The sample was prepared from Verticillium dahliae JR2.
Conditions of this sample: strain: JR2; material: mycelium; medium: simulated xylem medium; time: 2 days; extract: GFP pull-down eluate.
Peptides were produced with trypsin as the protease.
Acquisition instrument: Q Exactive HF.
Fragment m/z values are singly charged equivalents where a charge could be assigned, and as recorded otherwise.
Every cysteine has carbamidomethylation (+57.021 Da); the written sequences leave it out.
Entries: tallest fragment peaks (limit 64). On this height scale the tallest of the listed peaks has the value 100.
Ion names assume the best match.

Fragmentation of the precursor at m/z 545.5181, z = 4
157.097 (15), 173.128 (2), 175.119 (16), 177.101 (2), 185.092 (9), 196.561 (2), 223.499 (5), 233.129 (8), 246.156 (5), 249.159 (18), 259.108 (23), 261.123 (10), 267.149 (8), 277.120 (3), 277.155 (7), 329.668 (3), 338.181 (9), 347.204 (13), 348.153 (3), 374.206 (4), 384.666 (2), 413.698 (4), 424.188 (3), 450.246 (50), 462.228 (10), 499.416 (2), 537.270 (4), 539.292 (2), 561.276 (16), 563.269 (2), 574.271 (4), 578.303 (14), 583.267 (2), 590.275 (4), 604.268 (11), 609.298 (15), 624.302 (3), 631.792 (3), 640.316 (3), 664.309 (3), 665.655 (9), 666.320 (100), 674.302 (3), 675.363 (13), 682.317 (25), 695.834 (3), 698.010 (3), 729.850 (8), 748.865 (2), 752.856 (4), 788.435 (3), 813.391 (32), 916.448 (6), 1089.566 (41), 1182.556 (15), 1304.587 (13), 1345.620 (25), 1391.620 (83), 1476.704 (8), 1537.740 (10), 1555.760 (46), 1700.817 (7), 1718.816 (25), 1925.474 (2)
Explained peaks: y1 at 175.119 | y2 at 246.156 | y4 at 450.246 | y5 at 578.303 | y6 at 675.363 | y6++ at 338.181 | y7 at 788.435 | y10++ at 563.269 | y11 at 1182.556 | y12 at 1345.620 | y13++ at 729.850 | y14 at 1555.760 | y15 at 1718.816 | y16++ at 916.448 | b2 at 185.092 | b3 at 348.153 | b5 at 624.302 | b12 at 1391.620 | y5-NH3 at 561.276 | y6-NH3++ at 329.668 | y11-NH3++ at 583.267 | y12-H2O++ at 664.309 | y14-H2O at 1537.740 | y15-H2O at 1700.817 | a2 at 157.097 | internal PY-CO at 233.129 | internal YI-CO at 249.159 | internal PY at 261.123 | internal YI at 277.155 | internal PYI at 374.206 | internal PYIY at 537.270
Peptide candidates: {"SPYIYPLYGLGELPQGFAR with a calcium ion in place of two protons (+37.947 Da); the site is not settled": 0.90}
Source protein: Rab GDP dissociation inhibitor (BJF96_g142, A0A2J8CHB7) | Observed mass: 2178.043 Da